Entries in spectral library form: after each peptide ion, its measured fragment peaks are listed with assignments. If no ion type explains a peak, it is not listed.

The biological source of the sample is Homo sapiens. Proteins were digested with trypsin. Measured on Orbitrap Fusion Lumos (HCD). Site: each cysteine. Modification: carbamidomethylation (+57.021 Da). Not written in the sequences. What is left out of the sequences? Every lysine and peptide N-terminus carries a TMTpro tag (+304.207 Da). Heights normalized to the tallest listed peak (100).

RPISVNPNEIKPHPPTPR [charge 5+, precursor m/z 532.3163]
110.0714 14 imm H
207.1239 22 internal PH-CO
235.1187 24 internal PH
284.1659 42 y5++
305.2143 16 whole tag
341.1454 6 internal PNE
401.2217 6 y7++
429.2800 7 b5++
470.2718 39 y4
486.3016 66 b6++
550.2979 6 y5-NH3
562.9918 8 y12+++
567.3245 100 y5
591.8491 27 b8++
617.3729 14 y8++
619.7115 93 b11+++
647.8574 6 b9-NH3++
656.3704 64 b9++
697.7481 13 b13+++
704.3840 9 y6
712.9125 13 b10++
801.4359 35 y7
971.5944 9 b6
Confidence: 99%

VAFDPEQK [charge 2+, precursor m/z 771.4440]
305.2141 13 whole tag
376.2878 11 a1
404.2828 28 b1
451.3202 15 y1
475.3201 16 b2
562.3519 3 y2-NH3
579.3786 10 y2
622.3885 9 b3
708.4211 3 y3
737.4155 68 b4
805.4738 100 y4
920.5007 10 y5
963.5098 7 b6
1067.5681 7 y6
1091.5686 5 b7
1138.6055 14 y7
Confidence: 99%